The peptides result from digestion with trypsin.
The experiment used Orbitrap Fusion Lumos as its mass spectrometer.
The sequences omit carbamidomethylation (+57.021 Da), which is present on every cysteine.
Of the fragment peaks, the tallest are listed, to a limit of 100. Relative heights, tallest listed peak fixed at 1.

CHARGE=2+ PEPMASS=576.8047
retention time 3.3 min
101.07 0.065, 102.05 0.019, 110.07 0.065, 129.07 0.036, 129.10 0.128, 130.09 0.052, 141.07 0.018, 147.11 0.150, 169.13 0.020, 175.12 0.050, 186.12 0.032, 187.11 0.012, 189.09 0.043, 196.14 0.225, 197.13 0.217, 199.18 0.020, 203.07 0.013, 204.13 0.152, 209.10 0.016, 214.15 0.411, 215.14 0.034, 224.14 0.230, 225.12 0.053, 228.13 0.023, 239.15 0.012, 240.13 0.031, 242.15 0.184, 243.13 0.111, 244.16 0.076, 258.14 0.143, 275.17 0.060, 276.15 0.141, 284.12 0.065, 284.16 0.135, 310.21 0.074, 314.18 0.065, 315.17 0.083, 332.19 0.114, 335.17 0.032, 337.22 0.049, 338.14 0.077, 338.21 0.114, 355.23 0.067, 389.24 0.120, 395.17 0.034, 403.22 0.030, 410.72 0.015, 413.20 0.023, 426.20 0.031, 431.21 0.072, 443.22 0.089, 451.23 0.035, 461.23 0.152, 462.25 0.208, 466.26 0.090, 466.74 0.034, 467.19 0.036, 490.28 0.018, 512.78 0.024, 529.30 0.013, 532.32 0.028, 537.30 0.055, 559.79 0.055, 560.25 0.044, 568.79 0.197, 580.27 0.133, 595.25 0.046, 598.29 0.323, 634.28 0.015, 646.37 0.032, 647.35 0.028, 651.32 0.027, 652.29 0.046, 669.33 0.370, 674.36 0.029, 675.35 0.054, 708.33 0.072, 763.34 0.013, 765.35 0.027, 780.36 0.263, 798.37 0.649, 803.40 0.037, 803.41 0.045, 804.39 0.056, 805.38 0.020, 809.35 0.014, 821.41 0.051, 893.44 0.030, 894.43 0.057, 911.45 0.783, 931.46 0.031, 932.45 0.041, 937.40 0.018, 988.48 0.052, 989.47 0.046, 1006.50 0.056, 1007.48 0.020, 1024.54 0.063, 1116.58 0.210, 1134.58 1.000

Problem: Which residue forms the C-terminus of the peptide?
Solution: That is lysine (K).

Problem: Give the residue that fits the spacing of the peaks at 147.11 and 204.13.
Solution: The residue mass of glycine (G) is 57.02, which matches the gap of 57.02.

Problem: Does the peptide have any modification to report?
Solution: No modifications to list.

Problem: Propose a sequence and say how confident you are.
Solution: QLIEAHEQGK (almost certain)

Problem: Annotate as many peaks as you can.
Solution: y1 147.11 | y2 204.13 | y3 332.19 | y4 461.23 | y5 598.29 | y6 669.33 | y6++ 335.17 | y7 798.37 | y8 911.45 | y9 1024.54 | y9++ 512.78 | b2 242.15 | b3 355.23 | b7 821.41 | b9 1006.50 | y1-H2O 129.10 | y1-NH3 130.09 | y2-H2O 186.12 | y2-NH3 187.11 | y3-H2O 314.18 | y3-NH3 315.17 | y4-H2O 443.22 | y6-H2O 651.32 | y7-H2O 780.36 | y8-H2O 893.44 | y8-NH3 894.43 | b2-H2O 224.14 | b2-NH3 225.12 | b3-H2O 337.22 | b3-NH3 338.21 | b5-H2O 537.30 | b6-H2O 674.36 | b6-NH3 675.35 | b7-H2O 803.41 | b7-NH3 804.39 | b8-H2O 931.46 | b9-H2O 988.48 | b9-NH3 989.47 | a1 101.07 | a2 214.15 | int. AH 209.10 | int. IE-CO 215.14 | int. IE 243.13 | int. EAH 338.14 | int. HEQ 395.17 | int. IEAH 451.23 | int. EAHE 467.19 | Imm-E 102.05 | Imm-H 110.07